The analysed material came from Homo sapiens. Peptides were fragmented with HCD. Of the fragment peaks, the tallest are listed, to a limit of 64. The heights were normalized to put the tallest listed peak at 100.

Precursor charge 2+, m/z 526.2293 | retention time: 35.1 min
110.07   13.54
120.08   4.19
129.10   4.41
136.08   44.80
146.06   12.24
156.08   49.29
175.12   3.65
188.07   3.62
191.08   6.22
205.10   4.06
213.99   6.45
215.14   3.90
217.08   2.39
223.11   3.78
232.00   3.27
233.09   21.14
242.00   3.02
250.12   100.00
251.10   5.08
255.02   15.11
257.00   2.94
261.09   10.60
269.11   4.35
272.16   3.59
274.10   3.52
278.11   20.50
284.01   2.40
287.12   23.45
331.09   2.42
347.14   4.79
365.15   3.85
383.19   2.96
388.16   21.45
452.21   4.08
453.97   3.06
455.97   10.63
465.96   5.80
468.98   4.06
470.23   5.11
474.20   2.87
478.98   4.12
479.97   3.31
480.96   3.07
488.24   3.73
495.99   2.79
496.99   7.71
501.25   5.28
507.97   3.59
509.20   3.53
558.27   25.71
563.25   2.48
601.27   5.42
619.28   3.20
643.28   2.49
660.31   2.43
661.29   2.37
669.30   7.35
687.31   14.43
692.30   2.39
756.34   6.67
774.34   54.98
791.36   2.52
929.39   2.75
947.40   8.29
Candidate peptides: {"NYSEGLTMH": "99%"}
Elemental formula: C44H66N12O16S | Calculated monoisotopic mass: 1050.4440 Da | Error: +0.0 ppm | Share of listed intensity explained: 72% | Bonds covered: 7 of 8
Assigned peaks: 250.12 (a2), 774.34 (y7), 156.08 (y1), 136.08 (immonium Y), 558.27 (y5), 287.12 (y2), 388.16 (y3), 233.09 (internal YS-H2O), 278.11 (b2), 687.31 (y6), 110.07 (immonium H), 261.09 (b2-NH3), 669.30 (y6-H2O), 756.34 (y7-H2O), 501.25 (y4), 251.10 (internal YS), 347.14 (b3-H2O), 269.11 (y2-H2O), 215.14 (internal LT), 365.15 (b3), 223.11 (internal YS-CO), 272.16 (internal GLT), 274.10 (internal SEG), 217.08 (internal SE)